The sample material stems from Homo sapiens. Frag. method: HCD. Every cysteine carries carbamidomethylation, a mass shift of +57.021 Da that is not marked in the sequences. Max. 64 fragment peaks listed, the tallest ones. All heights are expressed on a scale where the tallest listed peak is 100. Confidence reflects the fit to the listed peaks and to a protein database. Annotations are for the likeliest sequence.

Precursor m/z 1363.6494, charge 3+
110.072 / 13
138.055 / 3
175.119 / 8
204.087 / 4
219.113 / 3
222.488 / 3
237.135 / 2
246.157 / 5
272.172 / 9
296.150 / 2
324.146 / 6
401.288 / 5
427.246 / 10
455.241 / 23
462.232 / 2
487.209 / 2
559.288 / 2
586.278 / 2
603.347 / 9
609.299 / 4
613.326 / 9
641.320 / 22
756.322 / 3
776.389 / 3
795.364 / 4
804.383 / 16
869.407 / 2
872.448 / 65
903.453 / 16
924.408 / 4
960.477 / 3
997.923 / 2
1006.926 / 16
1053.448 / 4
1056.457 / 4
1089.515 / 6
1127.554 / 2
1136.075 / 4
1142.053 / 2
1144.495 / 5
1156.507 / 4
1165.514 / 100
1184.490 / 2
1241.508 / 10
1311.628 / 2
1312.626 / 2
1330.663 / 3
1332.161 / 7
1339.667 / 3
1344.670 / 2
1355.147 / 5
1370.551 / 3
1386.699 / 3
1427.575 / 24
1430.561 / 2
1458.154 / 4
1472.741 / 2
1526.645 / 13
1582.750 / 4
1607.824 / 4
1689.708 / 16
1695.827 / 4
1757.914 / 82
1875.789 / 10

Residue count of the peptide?
The peptide is 34 residues long.

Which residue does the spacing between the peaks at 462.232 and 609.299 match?
Gap: 147.067 | Match: phenylalanine (F) | Residue mass: 147.068

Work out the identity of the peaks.
1165.514 y(20)(2+), 1427.575 y(13), 455.241 int AFVH, 1689.708 y(15), 1006.926 y(17)(2+), 1526.645 y(14), 110.072 imm(H), 1241.508 y(11), 1875.789 y(16), 175.119 y(1), 324.146 int HW, 246.157 y(2), 795.364 y(7), 1056.457 y(18)(2+), 1156.507 y(20)-18(2+), 609.299 y(5), 1053.448 y(9), 924.408 y(8), 1370.551 y(12), 219.113 int AF, 1184.490 y(10), 462.232 y(4), 586.278 int VHWY, 296.150 y(5)-18(2+), 237.135 int VH, 997.923 y(17)-18(2+), 487.209 int HWY

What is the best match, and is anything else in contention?
ARLVHKFDLMYAKWAFVHWYVGEGMEEGEFSEAR
Confidence in the match: strong

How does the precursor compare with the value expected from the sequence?
Error -5.8 ppm vs. calculated m/z 1363.6573.

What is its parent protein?
Tubulin alpha-3E chain (TUBA3E, Q6PEY2), residues 389 to 422.

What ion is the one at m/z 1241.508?
That peak, m/z 1241.508, is y(11): the last 11 residues (GMEEGEFSEAR), charge 1+.